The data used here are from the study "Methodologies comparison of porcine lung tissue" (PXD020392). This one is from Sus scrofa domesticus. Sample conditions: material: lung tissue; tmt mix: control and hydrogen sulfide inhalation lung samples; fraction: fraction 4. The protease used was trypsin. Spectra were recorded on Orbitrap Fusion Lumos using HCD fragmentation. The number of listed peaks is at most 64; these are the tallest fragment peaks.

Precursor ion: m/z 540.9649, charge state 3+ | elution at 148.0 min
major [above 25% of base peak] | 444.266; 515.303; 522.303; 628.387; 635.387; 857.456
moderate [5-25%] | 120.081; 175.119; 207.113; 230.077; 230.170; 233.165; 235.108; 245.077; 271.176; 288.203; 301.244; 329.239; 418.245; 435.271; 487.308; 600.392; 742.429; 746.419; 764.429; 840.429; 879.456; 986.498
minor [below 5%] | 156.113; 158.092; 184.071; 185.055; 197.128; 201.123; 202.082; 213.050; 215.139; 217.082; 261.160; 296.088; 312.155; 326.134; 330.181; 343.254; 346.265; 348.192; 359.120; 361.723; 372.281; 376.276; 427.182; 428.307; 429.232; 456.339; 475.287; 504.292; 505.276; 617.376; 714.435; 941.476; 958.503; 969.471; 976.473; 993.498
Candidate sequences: {"[TMT6plex]-VDALNDEISFLR": "99%"}
PTMs: a TMT 6/10/11-plex tag on the N-terminus
Molecular formula: C69[13C]4H118N17[15N]O23
Calculated monoisotopic mass: 1619.8722 Da
Bonds covered: 11 of 11
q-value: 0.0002
Labelled peaks:
| m/z | ion |
|---|---|
| 120.081 | immonium F |
| 158.092 | y1-NH3 |
| 175.119 | y1 |
| 201.123 | internal IS |
| 202.082 | internal ND-CO |
| 207.113 | internal SF-CO |
| 217.082 | internal DE-CO |
| 230.077 | internal ND |
| 230.170 | cleaved tag |
| 233.165 | internal FL-CO |
| 235.108 | internal SF |
| 245.077 | internal DE |
| 261.160 | internal FL |
| 271.176 | y2-NH3 |
| 288.203 | y2 |
| 301.244 | a1 |
| 329.239 | b1 |
| 330.181 | internal ISF-H2O |
| 348.192 | internal ISF |
| 359.120 | internal NDE |
| 418.245 | y3-NH3 |
| 435.271 | y3 |
| 444.266 | b2 |
| 487.308 | a3 |
| 504.292 | y4-H2O |
| 505.276 | y4-NH3 |
| 515.303 | b3 |
| 522.303 | y4 |
| 600.392 | a4 |
| 617.376 | y5-H2O |
| 628.387 | b4 |
| 635.387 | y5 |
| 714.435 | a5 |
| 742.429 | b5 |
| 746.419 | y6-H2O |
| 764.429 | y6 |
| 840.429 | b6-NH3 |
| 857.456 | b6 |
| 879.456 | y7 |
| 958.503 | a7 |
| 969.471 | b7-NH3 |
| 976.473 | y8-NH3 |
| 986.498 | b7 |
| 993.498 | y8 |